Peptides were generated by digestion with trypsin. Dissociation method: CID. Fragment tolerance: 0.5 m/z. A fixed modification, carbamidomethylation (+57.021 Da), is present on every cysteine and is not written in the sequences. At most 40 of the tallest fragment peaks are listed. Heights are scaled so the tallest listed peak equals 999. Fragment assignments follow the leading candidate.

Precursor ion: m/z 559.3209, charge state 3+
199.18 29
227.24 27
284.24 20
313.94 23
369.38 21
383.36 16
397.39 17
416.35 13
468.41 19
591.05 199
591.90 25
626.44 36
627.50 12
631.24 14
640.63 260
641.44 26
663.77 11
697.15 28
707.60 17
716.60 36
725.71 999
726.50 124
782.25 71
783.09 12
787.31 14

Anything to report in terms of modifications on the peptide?
No, none to report.

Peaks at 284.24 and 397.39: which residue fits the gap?
The residue mass of leucine or isoleucine (L/I) is 113.08, which matches the gap of 113.15.

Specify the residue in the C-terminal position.
R (arginine).

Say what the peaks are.
725.71 is y15 2+, 640.63 is y13 2+, 591.05 is y12 2+, 782.25 is y16 2+, 626.44 is y6, 716.60 is y15-H2O 2+, 697.15 is y14 2+, 227.24 is b2, 313.94 is y6 2+, 284.24 is b3, 397.39 is b4, 416.35 is y4, 627.50 is y6 13C

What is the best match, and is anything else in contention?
{"LLGLVGGDHSTPLGAIR": 0.99}